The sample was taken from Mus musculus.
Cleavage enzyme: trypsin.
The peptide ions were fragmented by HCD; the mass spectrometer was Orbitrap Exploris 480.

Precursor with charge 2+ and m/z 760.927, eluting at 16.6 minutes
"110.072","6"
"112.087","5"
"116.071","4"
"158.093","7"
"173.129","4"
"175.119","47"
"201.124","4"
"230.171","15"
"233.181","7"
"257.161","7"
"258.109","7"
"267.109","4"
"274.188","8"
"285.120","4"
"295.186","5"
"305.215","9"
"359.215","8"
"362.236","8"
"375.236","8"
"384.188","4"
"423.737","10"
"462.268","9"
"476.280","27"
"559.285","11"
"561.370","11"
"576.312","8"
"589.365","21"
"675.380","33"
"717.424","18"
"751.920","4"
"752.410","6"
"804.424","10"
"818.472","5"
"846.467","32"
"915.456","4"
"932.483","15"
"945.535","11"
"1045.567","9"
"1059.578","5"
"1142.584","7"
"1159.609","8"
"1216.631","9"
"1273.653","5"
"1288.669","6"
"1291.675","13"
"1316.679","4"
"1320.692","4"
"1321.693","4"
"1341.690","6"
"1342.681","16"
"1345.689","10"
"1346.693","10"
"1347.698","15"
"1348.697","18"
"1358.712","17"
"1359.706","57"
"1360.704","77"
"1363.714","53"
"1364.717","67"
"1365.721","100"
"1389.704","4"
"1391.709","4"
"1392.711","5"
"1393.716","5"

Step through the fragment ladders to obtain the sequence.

The precursor appears at m/z 760.927 with charge 2+; its neutral mass is 1519.839 Da.

Series: y; read from: C-terminus; start: water plus a proton (19.018):
y1 175.119: +156.101 = R
y2 274.188: +99.069 = V
y3 375.236: +101.048 = T
y4 462.268: +87.032 = S
y5 576.312: +114.044 = N
y6 675.380: +99.068 = V
y7 804.424: +129.044 = E
y8 932.483: +128.059 = Q
y9 1045.567: +113.084 = L/I
y10 1159.609: +114.042 = N
What remains between the final y ion and the whole peptide (MH+)? 361.24 = G with the terminal +304.21

Beginning at a proton (1.007), read the b ions from the N-terminus:
b1 362.236: +361.229 = G with the terminal +304.21
b2 476.280: +114.044 = N
b3 589.365: +113.085 = L/I
b4 717.424: +128.059 = Q
b5 846.467: +129.043 = E
b6 945.535: +99.068 = V
b7 1059.578: +114.043 = N

Match = [TMTpro]-GNIQEVNSTVR, mass (calc.) = 1519.828 Da. Note that the steps do not separate L from I.

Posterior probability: 99%
Annotated peaks:
* 112.087 = immonium R-NH3
* 158.093 = y1-NH3
* 175.119 = y1
* 257.161 = y2-NH3
* 274.188 = y2
* 305.215 = whole tag
* 362.236 = b1
* 375.236 = y3
* 462.268 = y4
* 476.280 = b2
* 559.285 = y5-NH3
* 561.370 = a3
* 576.312 = y5
* 589.365 = b3
* 675.380 = y6
* 717.424 = b4
* 751.920 = precursor-H2O++
* 752.410 = precursor-NH3++
* 804.424 = y7
* 818.472 = a5
* 846.467 = b5
* 915.456 = y8-NH3
* 932.483 = y8
* 945.535 = b6
* 1045.567 = y9
* 1059.578 = b7
* 1142.584 = y10-NH3
* 1159.609 = y10